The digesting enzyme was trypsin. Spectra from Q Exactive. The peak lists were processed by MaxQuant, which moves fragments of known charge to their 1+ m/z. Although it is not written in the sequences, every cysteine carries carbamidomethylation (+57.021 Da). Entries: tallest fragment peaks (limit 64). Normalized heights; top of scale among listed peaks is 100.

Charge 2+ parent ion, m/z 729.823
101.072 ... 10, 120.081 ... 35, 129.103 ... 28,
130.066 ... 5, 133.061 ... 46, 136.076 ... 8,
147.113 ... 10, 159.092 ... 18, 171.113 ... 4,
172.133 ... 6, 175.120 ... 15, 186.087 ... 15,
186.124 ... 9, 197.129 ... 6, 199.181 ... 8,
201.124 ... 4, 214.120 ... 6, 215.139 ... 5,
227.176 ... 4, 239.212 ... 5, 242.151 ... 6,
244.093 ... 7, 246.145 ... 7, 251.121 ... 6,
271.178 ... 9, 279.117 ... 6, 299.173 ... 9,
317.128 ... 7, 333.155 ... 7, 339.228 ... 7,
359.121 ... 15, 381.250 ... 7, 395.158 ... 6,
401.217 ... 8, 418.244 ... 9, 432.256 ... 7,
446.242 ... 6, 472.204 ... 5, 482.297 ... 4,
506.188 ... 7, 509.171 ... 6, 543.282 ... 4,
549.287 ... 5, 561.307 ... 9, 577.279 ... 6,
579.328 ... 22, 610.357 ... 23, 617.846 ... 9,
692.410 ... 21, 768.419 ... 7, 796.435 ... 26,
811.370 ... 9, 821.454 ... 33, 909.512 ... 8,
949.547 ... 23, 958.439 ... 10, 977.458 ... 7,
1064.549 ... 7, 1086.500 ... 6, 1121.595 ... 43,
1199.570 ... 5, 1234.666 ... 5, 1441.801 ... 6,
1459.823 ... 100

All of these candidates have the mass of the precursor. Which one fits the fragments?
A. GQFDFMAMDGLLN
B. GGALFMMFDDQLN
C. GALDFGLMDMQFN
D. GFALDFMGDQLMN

Answer: B
b and y ions matched to peaks: 4 for A, 6 for B, 2 for C and 1 for D.

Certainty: 99%
Fragment assignments: imm. Q 101.072 | imm. F 120.081 | y1 133.061 | b3 186.087 | y2 246.145 | a4 271.178 | b4 299.173 | a5 418.244 | b5 446.242 | y4-17 472.204 | a6 549.287 | b6 577.279